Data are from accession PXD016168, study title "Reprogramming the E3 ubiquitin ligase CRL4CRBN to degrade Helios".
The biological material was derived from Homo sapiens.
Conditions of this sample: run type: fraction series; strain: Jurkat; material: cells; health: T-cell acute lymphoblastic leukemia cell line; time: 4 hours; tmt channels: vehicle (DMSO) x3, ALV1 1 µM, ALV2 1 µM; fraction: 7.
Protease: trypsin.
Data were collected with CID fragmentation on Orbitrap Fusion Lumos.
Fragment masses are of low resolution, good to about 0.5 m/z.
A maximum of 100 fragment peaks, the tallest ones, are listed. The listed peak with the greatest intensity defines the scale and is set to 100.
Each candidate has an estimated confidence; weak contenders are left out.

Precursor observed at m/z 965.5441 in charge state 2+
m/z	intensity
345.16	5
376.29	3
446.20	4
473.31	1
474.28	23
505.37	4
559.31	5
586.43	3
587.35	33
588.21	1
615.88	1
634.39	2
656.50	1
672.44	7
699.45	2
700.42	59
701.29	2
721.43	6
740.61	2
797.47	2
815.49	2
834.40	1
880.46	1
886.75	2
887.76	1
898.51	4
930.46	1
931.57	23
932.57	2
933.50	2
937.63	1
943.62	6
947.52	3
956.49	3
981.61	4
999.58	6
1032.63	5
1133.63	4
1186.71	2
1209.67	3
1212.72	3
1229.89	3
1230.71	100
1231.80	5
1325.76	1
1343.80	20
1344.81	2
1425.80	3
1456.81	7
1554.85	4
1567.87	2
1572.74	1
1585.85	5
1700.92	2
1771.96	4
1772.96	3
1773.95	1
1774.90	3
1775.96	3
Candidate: (+229.16)-DEILPTTPISEQ(+0.98)K(+229.16) - almost certain, 99%
Calculated monoisotopic mass: 1929.0712 Da; Error: +1.3 ppm; Matched intensity: 86%; Bonds covered: 12 of 12; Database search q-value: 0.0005; From protein: Small ribosomal subunit protein uS3 (RPS3, P23396); Protein positions: 215-227; Taxon: Homo sapiens; Observed mass: 1929.074 Da; Residues whose order the peaks leave open: none
Marked peaks: 345.16 b1, 376.29 y1, 446.20 a2, 474.28 b2, 505.37 y2, 559.31 a3, 587.35 b3, 588.21 b3 iso1, 634.39 y3, 700.42 b4, 701.29 b4 iso1, 721.43 y4, 797.47 b5, 834.40 y5, 898.51 b6, 931.57 y6, 932.57 y6 iso1, 956.49 precursor-H2O²⁺, 981.61 b7-H2O, 999.58 b7, 1032.63 y7, 1133.63 y8, 1209.67 b9, 1212.72 y9-H2O, 1230.71 y9, 1231.80 y9 iso1, 1325.76 y10-H2O, 1343.80 y10, 1344.81 y10 iso1, 1425.80 b11, 1456.81 y11, 1554.85 b12, 1567.87 y12-H2O, 1585.85 y12